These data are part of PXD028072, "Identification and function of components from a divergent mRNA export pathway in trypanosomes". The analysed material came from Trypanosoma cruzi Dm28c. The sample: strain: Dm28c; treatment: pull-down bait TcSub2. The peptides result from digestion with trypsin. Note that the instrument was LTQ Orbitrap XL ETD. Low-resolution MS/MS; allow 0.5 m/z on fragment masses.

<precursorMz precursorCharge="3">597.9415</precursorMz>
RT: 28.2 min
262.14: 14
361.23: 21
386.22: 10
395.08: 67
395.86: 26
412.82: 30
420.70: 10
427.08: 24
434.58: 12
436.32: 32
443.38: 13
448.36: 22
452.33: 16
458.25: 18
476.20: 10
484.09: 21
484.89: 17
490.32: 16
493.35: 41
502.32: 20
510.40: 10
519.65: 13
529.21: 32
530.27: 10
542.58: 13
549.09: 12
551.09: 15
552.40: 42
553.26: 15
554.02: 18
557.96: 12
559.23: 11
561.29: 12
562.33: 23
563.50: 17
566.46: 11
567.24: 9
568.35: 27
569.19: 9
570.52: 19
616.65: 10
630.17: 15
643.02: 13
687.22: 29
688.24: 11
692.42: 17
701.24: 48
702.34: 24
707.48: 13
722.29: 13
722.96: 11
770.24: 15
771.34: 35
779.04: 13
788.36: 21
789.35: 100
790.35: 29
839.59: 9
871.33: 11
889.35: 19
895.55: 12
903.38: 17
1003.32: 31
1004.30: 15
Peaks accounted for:
mz,ion
262.14,y2 +SR
361.23,y3 +V
490.32,y4 +E
692.42,y6 +TT
789.35,y7 +P
903.38,y8 +N
452.33,y8²⁺
458.25,b4
529.21,b5 +A
701.24,b7 +GD
788.36,b8 +S
889.35,b9 +T
1003.32,b10 +N
502.32,b10²⁺
771.34,y7-H2O
770.24,b8-H2O
871.33,b9-H2O
436.32,b9-H2O²⁺
493.35,b10-H2O²⁺
395.08,b8²⁺ or y7²⁺
530.27,b5+i
702.34,b7+i
790.35,y7+i
1004.30,b10+i
Assignment: RDDAAGDSTNPTTEVSR
P(correct): 0.99
Formula: C69H114N24O32; Precursor mass error: -0.2 ppm; Explained intensity: 51%; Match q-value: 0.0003; Residues the ladder does not order: R1-A4, G6-D7, S16-R17